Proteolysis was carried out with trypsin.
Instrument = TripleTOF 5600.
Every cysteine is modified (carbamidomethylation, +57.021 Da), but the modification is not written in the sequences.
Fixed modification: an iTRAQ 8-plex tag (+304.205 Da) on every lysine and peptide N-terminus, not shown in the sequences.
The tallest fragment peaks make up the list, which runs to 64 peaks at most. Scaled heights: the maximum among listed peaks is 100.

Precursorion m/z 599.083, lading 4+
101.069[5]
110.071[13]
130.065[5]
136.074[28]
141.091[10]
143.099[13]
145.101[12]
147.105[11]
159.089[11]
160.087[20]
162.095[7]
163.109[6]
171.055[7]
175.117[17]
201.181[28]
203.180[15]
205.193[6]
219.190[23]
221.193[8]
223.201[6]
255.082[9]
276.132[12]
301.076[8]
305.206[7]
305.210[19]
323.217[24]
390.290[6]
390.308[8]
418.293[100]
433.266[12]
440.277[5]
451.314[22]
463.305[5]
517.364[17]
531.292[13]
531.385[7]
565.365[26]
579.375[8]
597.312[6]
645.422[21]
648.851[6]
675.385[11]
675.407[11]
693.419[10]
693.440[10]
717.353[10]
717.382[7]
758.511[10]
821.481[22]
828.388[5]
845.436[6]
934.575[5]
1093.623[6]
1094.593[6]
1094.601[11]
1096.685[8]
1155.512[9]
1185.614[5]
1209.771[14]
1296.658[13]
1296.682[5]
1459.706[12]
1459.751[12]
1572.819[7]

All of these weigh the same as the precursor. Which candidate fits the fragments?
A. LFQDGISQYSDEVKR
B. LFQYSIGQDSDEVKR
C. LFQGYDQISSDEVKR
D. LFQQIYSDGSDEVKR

(D)
The counts of b and y ions that match are 4 for A, 4 for B, 4 for C and 11 for D.

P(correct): 0.90
Peak annotations:
136.074 Imm-Y
175.117 y1
305.210 tag ion
390.308 a1
418.293 b1
565.365 b2
648.851 y9^2
675.407 b3-H2O
693.419 b3
821.481 b4
934.575 b5
1094.601 y7
1296.658 y9
1459.751 y10
1572.819 y11